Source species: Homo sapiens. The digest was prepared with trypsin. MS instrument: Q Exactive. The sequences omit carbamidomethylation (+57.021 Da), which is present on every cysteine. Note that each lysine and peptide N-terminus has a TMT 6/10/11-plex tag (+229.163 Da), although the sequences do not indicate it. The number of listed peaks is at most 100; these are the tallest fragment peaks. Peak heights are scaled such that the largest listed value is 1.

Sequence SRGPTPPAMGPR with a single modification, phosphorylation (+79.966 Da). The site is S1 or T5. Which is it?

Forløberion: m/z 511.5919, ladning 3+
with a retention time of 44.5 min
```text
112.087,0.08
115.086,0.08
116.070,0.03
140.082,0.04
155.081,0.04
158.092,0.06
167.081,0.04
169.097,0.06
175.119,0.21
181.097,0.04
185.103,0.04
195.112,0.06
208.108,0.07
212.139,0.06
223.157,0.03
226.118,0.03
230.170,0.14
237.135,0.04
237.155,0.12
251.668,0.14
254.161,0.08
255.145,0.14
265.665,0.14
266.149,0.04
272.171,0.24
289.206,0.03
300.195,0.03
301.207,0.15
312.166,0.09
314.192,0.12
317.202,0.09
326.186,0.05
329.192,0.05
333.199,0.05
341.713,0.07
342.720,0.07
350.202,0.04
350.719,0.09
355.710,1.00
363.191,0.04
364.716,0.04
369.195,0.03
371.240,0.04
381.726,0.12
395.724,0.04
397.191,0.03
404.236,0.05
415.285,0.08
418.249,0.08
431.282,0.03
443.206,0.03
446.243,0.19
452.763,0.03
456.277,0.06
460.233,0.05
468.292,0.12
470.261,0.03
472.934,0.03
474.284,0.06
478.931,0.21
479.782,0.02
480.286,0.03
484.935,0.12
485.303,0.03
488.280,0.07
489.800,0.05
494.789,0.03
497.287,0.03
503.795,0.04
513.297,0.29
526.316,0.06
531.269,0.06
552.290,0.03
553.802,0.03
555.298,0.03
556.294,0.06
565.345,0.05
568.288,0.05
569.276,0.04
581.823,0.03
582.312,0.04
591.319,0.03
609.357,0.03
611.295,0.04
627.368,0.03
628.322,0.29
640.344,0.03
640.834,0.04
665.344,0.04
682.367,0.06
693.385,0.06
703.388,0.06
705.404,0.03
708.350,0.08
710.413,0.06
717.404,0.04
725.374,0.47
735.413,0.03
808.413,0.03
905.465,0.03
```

site: T5 | peptide: SRGPT[Phospho]PPAMGPR. T5 accounts for b2^2 at 237.155, b3^2 at 265.665 and b4^2 at 314.192, which S1 cannot do.

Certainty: very high
Assignments: {"112.087": "R-NH3 immonium", "155.081": "GP internal", "158.092": "y1-NH3", "169.097": "PA internal", "175.119": "y1", "195.112": "PP internal", "230.170": "intact tag", "237.155": "b2^2", "254.161": "y2-H2O", "255.145": "y2-NH3", "265.665": "b3^2", "266.149": "PPA internal", "272.171": "y2", "289.206": "a1", "312.166": "y3-NH3", "314.192": "b4^2", "317.202": "b1", "329.192": "y3", "355.710": "b5-H3PO4^2", "363.191": "y7^2", "397.191": "PPAM internal", "404.236": "b6-H3PO4^2", "443.206": "y4-NH3", "452.763": "b7-H3PO4^2", "456.277": "b2-NH3", "460.233": "y4", "478.931": "parent-H3PO4^3", "488.280": "b8-H3PO4^2", "513.297": "b3-NH3", "531.269": "y5", "553.802": "b9-H3PO4^2", "582.312": "b10-H3PO4^2", "611.295": "y6-NH3", "628.322": "y6", "708.350": "y7-NH3", "710.413": "b5-H3PO4", "725.374": "y7", "808.413": "y8-H3PO4", "905.465": "y9-H3PO4"}